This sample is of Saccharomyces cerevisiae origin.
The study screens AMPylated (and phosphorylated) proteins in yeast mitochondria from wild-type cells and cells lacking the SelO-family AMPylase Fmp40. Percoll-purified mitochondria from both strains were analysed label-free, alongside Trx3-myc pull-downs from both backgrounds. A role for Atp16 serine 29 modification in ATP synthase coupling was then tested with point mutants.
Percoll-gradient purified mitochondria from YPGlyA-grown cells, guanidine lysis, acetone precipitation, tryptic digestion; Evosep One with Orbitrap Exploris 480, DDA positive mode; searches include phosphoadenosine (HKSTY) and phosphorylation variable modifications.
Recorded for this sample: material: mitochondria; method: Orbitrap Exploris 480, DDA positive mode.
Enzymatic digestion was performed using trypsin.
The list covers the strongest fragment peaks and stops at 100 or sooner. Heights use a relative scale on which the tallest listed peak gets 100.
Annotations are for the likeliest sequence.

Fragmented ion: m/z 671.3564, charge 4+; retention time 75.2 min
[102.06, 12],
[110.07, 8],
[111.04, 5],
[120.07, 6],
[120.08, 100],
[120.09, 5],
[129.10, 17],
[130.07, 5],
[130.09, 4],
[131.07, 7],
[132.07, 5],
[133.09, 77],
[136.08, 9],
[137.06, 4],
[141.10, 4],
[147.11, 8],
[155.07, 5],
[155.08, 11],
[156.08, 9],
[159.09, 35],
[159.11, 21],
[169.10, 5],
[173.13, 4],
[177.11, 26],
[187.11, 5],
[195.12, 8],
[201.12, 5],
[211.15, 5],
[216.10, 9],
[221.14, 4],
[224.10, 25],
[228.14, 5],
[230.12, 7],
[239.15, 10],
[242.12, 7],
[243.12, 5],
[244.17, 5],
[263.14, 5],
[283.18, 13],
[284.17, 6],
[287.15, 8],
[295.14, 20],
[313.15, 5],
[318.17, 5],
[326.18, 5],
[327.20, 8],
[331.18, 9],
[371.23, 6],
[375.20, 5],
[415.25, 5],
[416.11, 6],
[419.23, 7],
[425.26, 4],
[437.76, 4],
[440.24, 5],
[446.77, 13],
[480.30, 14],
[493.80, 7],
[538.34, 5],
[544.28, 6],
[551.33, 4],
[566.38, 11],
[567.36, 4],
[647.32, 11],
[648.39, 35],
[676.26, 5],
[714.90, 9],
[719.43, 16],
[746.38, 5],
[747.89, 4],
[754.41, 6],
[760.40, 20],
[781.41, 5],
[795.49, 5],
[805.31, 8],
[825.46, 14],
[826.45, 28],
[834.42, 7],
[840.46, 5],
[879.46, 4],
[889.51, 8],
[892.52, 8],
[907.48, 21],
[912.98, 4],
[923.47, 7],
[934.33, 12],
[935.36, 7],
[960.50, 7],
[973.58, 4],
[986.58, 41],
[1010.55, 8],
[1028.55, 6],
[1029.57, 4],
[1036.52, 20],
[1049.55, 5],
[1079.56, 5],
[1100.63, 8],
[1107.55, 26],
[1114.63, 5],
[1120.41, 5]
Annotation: y1 +K at 147.11, y2 +H at 284.17, y4 +PV at 480.30, y5 +A at 551.33, y6 +P at 648.39, y7 +A at 719.43, y10 +PGL at 986.58, y10(2+) at 493.80, y11 +N at 1100.63, y15(2+) at 714.90, b5 at 647.32, b6 +L at 760.40, b7 +F at 907.48, b8 +E at 1036.52, b9 +A at 1107.55, y1-H2O at 129.10, y1-NH3 at 130.09, a9 at 1079.56, int(GGT) at 216.10, imm(E) at 102.06, imm(H) at 110.07, imm(F) at 120.08
Match: FLRDDLFEAFGGTLNPGLAPAPVHK (99%)
Formula: C125H188N32O34
Calculated mass: 2681.3966 Da
Mass error: -0.0 ppm
Intensity explained: 37%
Bonds covered: 14 of 24
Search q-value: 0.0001
Source protein: Ammonia transport outward protein 2 (ATO2, P32907)
Protein's organism: Saccharomyces cerevisiae
Precursor neutral mass: 2681.396 Da